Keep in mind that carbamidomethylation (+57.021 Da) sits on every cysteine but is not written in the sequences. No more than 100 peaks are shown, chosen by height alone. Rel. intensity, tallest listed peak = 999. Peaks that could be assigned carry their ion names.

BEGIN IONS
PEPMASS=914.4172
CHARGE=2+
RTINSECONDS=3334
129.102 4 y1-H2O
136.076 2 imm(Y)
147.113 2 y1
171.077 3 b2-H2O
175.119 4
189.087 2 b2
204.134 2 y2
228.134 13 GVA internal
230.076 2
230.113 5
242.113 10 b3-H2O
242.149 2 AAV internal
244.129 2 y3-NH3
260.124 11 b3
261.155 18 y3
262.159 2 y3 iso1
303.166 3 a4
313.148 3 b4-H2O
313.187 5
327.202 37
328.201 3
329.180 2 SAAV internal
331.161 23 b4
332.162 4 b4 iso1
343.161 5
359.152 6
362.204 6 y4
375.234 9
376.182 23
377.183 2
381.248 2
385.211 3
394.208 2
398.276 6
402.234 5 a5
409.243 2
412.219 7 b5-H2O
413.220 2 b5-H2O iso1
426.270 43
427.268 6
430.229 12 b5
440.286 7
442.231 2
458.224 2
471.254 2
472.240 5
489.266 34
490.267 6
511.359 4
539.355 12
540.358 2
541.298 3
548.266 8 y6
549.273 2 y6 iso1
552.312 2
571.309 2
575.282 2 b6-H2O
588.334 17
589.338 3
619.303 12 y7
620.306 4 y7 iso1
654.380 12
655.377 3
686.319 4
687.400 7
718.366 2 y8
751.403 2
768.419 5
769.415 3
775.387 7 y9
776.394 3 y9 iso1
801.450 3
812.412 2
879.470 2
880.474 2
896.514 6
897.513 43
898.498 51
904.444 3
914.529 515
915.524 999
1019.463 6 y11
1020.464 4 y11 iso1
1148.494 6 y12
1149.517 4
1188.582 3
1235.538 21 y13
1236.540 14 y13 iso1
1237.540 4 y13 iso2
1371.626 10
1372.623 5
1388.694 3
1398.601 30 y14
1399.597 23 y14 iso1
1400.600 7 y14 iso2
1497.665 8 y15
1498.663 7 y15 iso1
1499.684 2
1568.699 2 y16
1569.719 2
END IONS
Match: TSAAVYSEDEGVAGETGGK (near certain)
Molecular formula: C75H118N20O33
Mass error: +1.5 ppm
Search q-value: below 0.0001
Likely also present: TQEVPSGHNPDDYITR, 2+, precursor 914.93. Ions: y1 175.119; b2 230.113; b3 359.152; b4 458.224; y4 552.312; y12 1371.626

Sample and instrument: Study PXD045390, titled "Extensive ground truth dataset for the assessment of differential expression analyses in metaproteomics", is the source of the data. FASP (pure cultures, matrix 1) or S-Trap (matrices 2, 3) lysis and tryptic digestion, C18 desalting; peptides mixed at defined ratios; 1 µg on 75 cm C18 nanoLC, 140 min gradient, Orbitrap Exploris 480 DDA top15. The protein sample was treated with trypsin for digestion. Fragmentation: HCD; instrument: Orbitrap Exploris 480.